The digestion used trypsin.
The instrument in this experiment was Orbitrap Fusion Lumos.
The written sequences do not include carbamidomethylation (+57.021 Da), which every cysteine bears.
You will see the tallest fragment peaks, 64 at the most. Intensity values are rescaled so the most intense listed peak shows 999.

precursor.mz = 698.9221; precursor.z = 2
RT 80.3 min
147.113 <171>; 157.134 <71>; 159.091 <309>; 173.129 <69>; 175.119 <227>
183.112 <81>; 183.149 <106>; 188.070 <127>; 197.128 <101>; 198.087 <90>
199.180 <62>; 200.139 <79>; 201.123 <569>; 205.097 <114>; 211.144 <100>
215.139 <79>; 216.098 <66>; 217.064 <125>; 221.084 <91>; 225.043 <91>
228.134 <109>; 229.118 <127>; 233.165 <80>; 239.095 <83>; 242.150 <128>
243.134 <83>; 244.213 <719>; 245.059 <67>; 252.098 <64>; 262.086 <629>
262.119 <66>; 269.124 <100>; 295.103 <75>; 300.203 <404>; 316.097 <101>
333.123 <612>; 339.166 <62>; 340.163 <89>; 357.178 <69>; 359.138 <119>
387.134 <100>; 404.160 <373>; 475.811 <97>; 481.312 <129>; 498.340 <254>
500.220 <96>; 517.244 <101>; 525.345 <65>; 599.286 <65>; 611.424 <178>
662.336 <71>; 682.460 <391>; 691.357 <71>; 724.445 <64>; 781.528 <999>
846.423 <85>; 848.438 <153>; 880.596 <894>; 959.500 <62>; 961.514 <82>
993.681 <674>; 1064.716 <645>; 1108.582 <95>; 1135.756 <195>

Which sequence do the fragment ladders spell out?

Charge 2+ and m/z 698.9221 put the neutral mass of the precursor at 1395.830 Da.

Beginning at water plus a proton (19.018), read the y ions from the C-terminus:
y1 175.119: +156.101 = R
y 498.340: +323.221 = a gap, not read here
y 611.424: +113.084 = L/I
y 682.460: +71.036 = A
y 781.528: +99.068 = V
y 880.596: +99.068 = V
y 993.681: +113.085 = L/I
y 1064.716: +71.035 = A
y 1135.756: +71.040 = A
Subtract the last y ion from the whole peptide (MH+): 261.08 = maybe C(+57.02) + T, or M(+15.99) + N; order not shown

Reading from the N-terminal end, the b series starts at a proton (1.007):
b2 262.086: +261.079 = maybe C(+57.02) + T, or M(+15.99) + N; order not shown
b3 333.123: +71.037 = A
b4 404.160: +71.037 = A
b5 517.244: +113.084 = L/I

From these steps alone: <261.079>AALVVAL<323.221>R. Read L as L or I.

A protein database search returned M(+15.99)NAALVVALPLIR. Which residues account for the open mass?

Gap 261.079 -> M(+15.99)N (261.078)
Gap 323.221 -> PLI (323.221)
Calculated mass 1395.827 Da; observed 1395.830 Da.

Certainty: 0.99
Ions assigned: y1 175.12, int. LP-CO 183.15, b2-CH4SO 198.09, int. LP 211.14, b2-NH3 245.06, b2 262.09, b3-CH4SO 269.12, b3-NH3 316.10, b3 333.12, b4-CH4SO 340.16, b4-NH3 387.13, b4 404.16, y4-NH3 481.31, y4 498.34, b5-NH3 500.22, b5 517.24, b6-NH3 599.29, y5 611.42, y6 682.46, y7 781.53, y8 880.60, y9 993.68, y10 1064.72, y11 1135.76